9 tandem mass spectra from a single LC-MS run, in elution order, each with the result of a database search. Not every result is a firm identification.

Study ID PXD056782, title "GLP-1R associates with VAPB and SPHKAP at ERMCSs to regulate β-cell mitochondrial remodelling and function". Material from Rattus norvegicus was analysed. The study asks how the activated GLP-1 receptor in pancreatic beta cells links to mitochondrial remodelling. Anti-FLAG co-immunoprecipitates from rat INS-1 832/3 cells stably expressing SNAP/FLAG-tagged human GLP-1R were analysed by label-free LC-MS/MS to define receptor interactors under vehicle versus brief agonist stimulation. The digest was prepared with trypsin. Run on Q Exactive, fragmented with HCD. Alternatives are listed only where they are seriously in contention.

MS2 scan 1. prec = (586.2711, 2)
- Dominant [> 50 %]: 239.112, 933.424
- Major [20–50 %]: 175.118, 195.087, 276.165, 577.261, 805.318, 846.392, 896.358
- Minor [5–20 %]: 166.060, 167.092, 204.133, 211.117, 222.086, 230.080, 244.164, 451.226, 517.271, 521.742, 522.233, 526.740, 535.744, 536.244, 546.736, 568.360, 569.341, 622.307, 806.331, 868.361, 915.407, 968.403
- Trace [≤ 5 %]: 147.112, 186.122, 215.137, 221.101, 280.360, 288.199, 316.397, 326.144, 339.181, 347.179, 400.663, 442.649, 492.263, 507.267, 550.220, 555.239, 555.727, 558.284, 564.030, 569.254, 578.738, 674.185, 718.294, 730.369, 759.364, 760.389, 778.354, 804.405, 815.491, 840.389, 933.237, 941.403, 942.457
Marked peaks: {"147.112": "y1 +K", "204.133": "y2 +G", "846.392": "y8", "933.424": "y9 +S", "535.744": "y10(2+) +H", "239.112": "b2 +TH", "326.144": "b3 +S", "968.403": "b9", "186.122": "y2-H2O", "915.407": "y9-H2O", "526.740": "y10-H2O(2+)", "221.101": "b2-H2O", "211.117": "a2", "577.261": "parent-H2O(2+)", "215.137": "internal IT"}
Call: THSGGITYEGK with a sodium ion in place of a proton (+21.982 Da) (unlocalised)
Estimated confidence: fairly high, 90%

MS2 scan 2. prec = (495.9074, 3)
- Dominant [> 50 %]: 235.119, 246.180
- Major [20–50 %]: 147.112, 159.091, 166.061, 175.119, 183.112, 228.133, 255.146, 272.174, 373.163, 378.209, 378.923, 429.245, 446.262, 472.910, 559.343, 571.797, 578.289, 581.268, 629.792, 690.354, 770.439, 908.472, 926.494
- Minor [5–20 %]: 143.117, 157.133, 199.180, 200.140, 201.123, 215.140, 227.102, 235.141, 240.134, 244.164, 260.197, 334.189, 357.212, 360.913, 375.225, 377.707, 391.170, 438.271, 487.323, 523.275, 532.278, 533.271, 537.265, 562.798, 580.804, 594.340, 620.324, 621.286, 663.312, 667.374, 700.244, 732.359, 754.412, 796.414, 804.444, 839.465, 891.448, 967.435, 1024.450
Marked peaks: {"147.112": "y1 +K", "246.180": "y2 +V", "375.225": "y3 +E", "446.262": "y4 +A", "559.343": "y5 +L", "770.439": "y7 +PN", "581.268": "y10(2+) +HSS[+79.9663]", "629.792": "y11(2+) +P", "228.133": "b3 +GAV", "357.212": "y3-H2O", "839.465": "y8-H3PO4", "926.494": "y9-H3PO4", "532.278": "y10-H3PO4(2+)", "580.804": "y11-H3PO4(2+)", "200.140": "a3", "334.189": "internal VPH", "700.244": "internal PHSS[+79.9663]PN"}
Call: GAVPHSS[+79.9663]PNLAEVK
Estimated confidence: fairly high, 90%
Close rivals: GAVPHS[+79.9663]SPNLAEVK [very low, 5%]
Positional isomers that this scan does not fully resolve.
Mass error: -1.4 ppm

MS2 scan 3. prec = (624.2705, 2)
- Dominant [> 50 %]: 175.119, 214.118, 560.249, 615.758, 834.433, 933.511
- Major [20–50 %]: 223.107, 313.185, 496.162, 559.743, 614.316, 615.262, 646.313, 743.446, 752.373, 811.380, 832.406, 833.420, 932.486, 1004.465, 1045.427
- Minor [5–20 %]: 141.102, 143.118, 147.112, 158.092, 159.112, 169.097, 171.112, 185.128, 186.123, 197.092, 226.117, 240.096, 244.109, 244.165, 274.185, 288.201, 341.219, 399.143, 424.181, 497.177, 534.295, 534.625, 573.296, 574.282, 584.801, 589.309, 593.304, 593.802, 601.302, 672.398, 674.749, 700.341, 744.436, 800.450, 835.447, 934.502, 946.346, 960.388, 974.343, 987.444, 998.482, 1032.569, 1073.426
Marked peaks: {"175.119": "y1 +R", "274.185": "y2 +V", "534.295": "y4 +PY", "752.373": "y6 +MS", "559.743": "y10(2+)", "496.162": "b5", "974.343": "b9", "1073.426": "b10 +V", "158.092": "y1-NH3", "946.346": "a9", "1045.427": "a10", "615.262": "parent-H2O(2+)", "615.758": "parent-NH3(2+)"}
Call: EAASDMSPYVR with a sodium ion in place of a proton (+21.982 Da) (unlocalised)
Estimated confidence: fairly high, 90%

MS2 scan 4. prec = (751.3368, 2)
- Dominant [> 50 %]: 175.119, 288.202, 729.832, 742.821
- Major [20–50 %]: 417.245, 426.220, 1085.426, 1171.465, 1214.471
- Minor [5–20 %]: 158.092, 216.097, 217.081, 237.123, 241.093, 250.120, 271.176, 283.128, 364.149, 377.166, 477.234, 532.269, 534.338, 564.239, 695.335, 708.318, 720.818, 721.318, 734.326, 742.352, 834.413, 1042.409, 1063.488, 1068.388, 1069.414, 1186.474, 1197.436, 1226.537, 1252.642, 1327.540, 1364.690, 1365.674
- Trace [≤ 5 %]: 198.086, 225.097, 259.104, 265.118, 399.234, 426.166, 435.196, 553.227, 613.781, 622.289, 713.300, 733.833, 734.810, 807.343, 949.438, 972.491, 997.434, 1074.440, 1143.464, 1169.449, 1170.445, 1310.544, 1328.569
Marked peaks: {"175.119": "y1 +R", "288.202": "y2 +I", "417.245": "y3 +E", "532.269": "y4 +D", "695.335": "y5 +Y", "426.220": "y6(2+) +R", "622.289": "y9(2+) +YND", "259.104": "b2 +[+43.0058]-TN", "807.343": "b6", "1085.426": "b8 +YD", "1214.471": "b9 +E", "1327.540": "b10 +I", "158.092": "y1-NH3", "271.176": "y2-NH3", "399.234": "y3-H2O", "834.413": "y6-NH3", "949.438": "y7-NH3", "1063.488": "y8-NH3", "1226.537": "y9-NH3", "241.093": "b2-H2O", "1197.436": "b9-NH3", "1186.474": "a9", "742.821": "parent-NH3(2+)", "435.196": "internal DRY", "564.239": "internal RYDE"}
Call: [+43.0058]-TNYNDRYDEIR
Estimated confidence: fairly high, 90%
Mass error: -0.2 ppm

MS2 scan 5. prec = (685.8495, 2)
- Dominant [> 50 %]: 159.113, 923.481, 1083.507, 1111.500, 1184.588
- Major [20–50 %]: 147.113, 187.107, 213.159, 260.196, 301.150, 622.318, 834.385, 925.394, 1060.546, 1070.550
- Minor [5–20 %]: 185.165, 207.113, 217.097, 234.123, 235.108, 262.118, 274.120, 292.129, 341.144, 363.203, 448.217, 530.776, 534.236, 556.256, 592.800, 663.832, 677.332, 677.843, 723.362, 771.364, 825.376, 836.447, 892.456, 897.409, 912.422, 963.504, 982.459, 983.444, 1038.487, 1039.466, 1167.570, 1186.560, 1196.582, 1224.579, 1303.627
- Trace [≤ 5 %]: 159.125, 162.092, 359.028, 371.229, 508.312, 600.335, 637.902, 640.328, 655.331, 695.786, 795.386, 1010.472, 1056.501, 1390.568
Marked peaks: none
Call: unknown

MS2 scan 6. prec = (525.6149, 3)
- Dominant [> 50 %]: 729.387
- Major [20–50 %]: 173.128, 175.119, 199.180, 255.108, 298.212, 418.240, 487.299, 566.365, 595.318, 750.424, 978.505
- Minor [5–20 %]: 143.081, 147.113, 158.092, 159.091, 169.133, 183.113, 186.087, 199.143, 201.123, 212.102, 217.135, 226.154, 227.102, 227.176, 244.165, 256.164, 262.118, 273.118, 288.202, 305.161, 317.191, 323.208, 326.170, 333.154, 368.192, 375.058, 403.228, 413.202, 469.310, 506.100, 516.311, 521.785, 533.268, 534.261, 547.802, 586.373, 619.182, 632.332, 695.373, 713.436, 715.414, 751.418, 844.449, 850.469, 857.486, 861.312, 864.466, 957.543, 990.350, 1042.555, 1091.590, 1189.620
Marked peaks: {"175.119": "y1 +R", "317.191": "y3 +AA", "418.240": "y4 +T", "632.332": "y6 +VD", "729.387": "y7 +P", "857.486": "y8 +K", "1189.620": "y12", "595.318": "y12(2+)", "695.373": "y14(2+) +SI", "186.087": "b2 +[+43.0058]-AA", "273.118": "b3 +S", "533.268": "b5 +IF", "1042.555": "b11", "521.785": "b11(2+)", "255.108": "b3-H2O", "368.192": "b4-H2O", "158.092": "a2", "262.118": "internal FGG", "333.154": "internal FGGA", "413.202": "internal PVDT"}
Call: [+43.0058]-AASIFGGAKPVDTAAR
Estimated confidence: fairly high, 85%
Mass error: +1.0 ppm

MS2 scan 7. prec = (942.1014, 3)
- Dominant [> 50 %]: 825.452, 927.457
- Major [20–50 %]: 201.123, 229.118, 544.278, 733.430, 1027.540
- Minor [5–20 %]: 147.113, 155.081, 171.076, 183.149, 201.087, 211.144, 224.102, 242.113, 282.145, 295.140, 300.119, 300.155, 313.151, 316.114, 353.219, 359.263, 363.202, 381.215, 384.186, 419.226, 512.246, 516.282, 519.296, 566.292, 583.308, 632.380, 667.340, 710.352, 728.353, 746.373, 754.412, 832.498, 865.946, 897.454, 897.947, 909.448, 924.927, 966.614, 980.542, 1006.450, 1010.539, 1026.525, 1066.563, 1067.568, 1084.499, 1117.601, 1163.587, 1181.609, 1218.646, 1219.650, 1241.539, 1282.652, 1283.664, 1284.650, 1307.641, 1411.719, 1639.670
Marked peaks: {"147.113": "y1 +K", "419.226": "y5", "566.292": "y6 +F", "667.340": "y7 +T", "927.457": "y9 +PY", "1411.719": "y13", "229.118": "b2 +VE", "300.155": "b3 +A", "909.448": "y9-H2O", "282.145": "b3-H2O", "201.123": "a2", "316.114": "internal AED"}
Call: VEAEDVGVYYCANLQ[+0.9840]ELPYTFGGGTK
Estimated confidence: low, 60%
Close rivals: VEAEDVGVYYCAN[+0.9840]LQELPYTFGGGTK [very low, 25%]
Positional isomers that this scan does not fully resolve.

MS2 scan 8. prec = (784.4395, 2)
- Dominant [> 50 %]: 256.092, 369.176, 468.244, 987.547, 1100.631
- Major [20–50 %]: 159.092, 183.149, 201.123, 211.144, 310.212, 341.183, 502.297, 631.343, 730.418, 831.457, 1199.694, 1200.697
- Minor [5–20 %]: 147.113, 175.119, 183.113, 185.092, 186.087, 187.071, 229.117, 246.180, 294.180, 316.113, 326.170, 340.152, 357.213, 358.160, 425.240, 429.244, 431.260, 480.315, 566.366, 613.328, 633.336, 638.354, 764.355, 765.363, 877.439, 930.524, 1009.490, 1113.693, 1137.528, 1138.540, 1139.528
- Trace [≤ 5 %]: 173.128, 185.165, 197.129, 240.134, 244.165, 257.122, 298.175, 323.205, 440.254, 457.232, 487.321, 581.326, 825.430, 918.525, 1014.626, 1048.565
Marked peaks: {"147.113": "y1 +K", "246.180": "y2 +V", "431.260": "y4 +GQ", "502.297": "y5 +A", "631.343": "y6 +E", "831.457": "y8 +TV", "930.524": "y9 +V", "987.547": "y10 +G", "1100.631": "y11 +I", "1199.694": "y12 +V", "256.092": "b2 +[+43.0058]-DP", "369.176": "b3 +I", "468.244": "b4 +V", "581.326": "b5 +I", "638.354": "b6 +G", "357.213": "y3-NH3", "613.328": "y6-H2O", "1048.565": "b10-H2O", "341.183": "a3", "173.128": "internal VT-CO", "183.113": "internal VT-H2O", "183.149": "internal PI-CO", "186.087": "internal GQ", "201.123": "internal VT", "211.144": "internal PI", "229.117": "internal VE", "257.122": "internal AGQ", "310.212": "internal PIV", "480.315": "internal PIVIG", "1200.697": "y12+i"}
Call: [+43.0058]-DPIVIGVTVEAGQVK
Estimated confidence: fairly high, 90%
Mass error: +1.7 ppm

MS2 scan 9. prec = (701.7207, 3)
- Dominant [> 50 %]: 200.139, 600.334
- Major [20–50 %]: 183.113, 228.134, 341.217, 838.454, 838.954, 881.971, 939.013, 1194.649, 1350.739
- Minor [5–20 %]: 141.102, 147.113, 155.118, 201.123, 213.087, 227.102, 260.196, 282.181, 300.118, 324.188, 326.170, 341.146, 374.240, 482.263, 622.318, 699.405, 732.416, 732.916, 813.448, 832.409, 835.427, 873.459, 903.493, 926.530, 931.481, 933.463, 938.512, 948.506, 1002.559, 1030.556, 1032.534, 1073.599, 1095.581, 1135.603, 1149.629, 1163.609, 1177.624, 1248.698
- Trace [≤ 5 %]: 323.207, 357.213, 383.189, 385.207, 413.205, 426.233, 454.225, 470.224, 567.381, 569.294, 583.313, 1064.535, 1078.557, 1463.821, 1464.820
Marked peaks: none
Call: no confident match